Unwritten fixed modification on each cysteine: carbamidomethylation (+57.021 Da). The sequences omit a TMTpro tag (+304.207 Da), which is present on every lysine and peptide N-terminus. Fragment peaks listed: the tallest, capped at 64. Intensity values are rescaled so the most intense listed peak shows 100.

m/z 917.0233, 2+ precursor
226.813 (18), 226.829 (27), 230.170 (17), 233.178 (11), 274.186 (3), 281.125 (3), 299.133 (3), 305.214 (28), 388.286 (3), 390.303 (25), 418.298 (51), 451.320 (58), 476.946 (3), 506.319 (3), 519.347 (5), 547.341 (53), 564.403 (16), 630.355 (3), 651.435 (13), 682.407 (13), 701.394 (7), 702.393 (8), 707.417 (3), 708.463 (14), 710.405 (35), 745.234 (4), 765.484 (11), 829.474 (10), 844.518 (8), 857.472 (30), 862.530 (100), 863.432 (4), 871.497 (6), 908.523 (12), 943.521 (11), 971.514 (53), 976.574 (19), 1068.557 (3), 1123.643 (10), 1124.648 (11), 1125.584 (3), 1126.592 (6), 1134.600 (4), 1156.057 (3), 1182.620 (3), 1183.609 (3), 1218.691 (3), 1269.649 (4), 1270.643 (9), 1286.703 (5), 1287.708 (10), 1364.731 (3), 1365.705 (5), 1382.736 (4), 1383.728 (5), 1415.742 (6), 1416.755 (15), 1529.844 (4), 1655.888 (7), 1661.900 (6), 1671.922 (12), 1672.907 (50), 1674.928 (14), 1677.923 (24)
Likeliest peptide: IEYFNPGGSIK (high, 99%)
Chemical formula: C73[13C]14H135N15[15N]4O23
Explained intensity: 66%
Bonds covered: 10 of 10
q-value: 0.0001
Protein: Cystathionine beta-synthase (Bd3796, Q6MGX3)
Location: 35-45
Residues whose order the peaks leave open: none
Fragment ions: 299.13 int. PGGS, 305.21 cleaved tag, 390.30 a1, 418.30 b1, 451.32 y1, 519.35 a2, 547.34 b2, 564.40 y2, 651.44 y3, 682.41 a3, 708.46 y4, 710.41 b3, 765.48 y5, 829.47 a4, 844.52 y6-H2O, 857.47 b4, 862.53 y6, 943.52 a5, 971.51 b5, 976.57 y7, 1123.64 y8, 1124.65 y8 13C, 1125.58 b7, 1182.62 b8, 1269.65 b9, 1286.70 y9, 1365.71 b10-NH3, 1382.74 b10, 1383.73 b10 13C, 1415.74 y10

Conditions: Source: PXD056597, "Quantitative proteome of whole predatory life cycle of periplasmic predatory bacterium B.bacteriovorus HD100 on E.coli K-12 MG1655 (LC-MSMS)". The sample was prepared from Bdellovibrio bacteriovorus HD100. Experimental condition: strain: HD100 and K-12 MG1655; material: cell pellet; genotype: wild type; medium: Ca/HEPES buffer. Proteins were digested with trypsin. Source instrument: Orbitrap Fusion Lumos.